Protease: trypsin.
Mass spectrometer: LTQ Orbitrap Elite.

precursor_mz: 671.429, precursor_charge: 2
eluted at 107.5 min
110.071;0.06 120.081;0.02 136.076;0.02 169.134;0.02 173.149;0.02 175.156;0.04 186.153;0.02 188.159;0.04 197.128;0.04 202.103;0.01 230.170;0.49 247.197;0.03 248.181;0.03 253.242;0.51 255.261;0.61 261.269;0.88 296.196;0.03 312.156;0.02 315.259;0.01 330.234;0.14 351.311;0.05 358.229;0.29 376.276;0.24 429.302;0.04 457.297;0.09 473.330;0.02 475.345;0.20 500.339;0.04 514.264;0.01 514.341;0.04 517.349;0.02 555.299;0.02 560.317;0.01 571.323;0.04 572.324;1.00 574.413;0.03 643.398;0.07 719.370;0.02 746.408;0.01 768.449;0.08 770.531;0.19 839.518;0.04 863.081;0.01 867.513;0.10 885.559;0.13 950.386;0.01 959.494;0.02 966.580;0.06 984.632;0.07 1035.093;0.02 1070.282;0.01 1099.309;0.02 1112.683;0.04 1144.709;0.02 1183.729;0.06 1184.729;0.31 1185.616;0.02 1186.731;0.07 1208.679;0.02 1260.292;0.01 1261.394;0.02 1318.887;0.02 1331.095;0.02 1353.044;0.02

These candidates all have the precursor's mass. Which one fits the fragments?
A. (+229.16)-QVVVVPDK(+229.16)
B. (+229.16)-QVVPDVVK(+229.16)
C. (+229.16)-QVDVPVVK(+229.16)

Final answer: C, (+229.16)-QVDVPVVK(+229.16).

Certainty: 98%
Peak annotations:
169.134	int. VP-CO
197.128	int. VP
230.170	whole tag
296.196	int. VPV
312.156	int. DVP
330.234	a1
358.229	b1
376.276	y1
429.302	a2
457.297	b2
475.345	y2
555.299	b3-NH3
572.324	b3
574.413	y3
768.449	b5
770.531	y5
839.518	a6
867.513	b6
885.559	y6
966.580	b7
984.632	y7